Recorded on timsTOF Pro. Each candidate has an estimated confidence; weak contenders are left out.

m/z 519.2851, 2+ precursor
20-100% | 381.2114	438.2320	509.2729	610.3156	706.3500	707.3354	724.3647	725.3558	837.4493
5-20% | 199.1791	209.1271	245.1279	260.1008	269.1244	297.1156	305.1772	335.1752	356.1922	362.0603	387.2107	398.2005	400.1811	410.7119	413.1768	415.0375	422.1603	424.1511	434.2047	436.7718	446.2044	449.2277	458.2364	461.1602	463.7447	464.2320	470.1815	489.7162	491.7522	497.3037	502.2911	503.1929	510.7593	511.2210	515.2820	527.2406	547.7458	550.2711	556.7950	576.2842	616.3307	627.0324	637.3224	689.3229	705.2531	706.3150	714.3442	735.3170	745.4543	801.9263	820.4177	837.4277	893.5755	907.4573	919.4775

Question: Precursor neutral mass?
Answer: That works out to 1036.556 Da: (m/z − 1.00728) × 2.

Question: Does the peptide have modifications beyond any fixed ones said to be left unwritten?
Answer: Modifications to report: none.

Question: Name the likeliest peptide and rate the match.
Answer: SILNTAGSFK
Conf.: 99%
Could also be: none

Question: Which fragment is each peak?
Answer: 381.2114 is y3; 410.7119 is y8-NH3 2+; 438.2320 is y4; 509.2729 is y5; 610.3156 is y6; 706.3500 is y7-H2O; 707.3354 is y7-NH3; 724.3647 is y7; 820.4177 is y8-NH3; 837.4493 is y8

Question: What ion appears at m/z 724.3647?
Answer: The signal at m/z 724.3647 corresponds to y7, namely the last 7 residues (NTAGSFK), charge 1+.

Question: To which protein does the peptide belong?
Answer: Alpha-1,4 glucan phosphorylase (A0A0D3DBJ0, Brassica oleracea), residues 922 to 931; it is shared, with other genes numbering 1.